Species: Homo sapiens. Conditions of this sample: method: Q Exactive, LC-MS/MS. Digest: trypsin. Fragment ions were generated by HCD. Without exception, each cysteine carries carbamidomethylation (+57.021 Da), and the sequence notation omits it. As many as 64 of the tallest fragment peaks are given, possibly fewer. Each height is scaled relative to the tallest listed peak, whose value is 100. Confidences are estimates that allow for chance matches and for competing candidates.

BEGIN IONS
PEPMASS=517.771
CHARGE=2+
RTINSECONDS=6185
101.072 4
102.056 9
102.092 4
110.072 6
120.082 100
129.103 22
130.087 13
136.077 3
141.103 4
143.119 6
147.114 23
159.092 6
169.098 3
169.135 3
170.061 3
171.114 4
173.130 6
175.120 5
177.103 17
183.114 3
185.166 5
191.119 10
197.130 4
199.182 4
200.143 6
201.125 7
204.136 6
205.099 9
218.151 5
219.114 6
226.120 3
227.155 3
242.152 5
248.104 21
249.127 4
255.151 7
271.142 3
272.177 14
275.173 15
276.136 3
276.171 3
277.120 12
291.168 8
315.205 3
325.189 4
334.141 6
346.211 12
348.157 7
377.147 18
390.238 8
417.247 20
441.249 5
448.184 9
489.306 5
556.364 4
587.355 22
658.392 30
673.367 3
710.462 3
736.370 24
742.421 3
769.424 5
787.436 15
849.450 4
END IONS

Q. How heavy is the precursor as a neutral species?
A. First m/z − 1.00728, then × 2: 1033.527 Da.

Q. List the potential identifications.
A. (carb)-GFEAAVAAGAK
Confidence in the match: almost certain

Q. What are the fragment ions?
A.
102.056 → imm. E
120.082 → imm. F
129.103 → y1-H2O
130.087 → y1-NH3
143.119 → internal AV-CO
147.114 → y1
171.114 → internal AV
200.143 → y2-H2O
201.125 → y2-NH3
218.151 → y2
242.152 → internal AAV
248.104 → b2
249.127 → internal FE-CO
271.142 → internal AAGA
275.173 → y3
277.120 → internal FE
346.211 → y4
348.157 → internal FEA
377.147 → b3
417.247 → y5
448.184 → b4
587.355 → y7
658.392 → y8
769.424 → y9-H2O
787.436 → y9

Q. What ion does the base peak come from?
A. At m/z 120.082 the ion is imm. F, which denotes the immonium ion of phenylalanine.

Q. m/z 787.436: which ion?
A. Assignment for m/z 787.436: y9, i.e. the last 9 residues (EAAVAAGAK), charge 1+.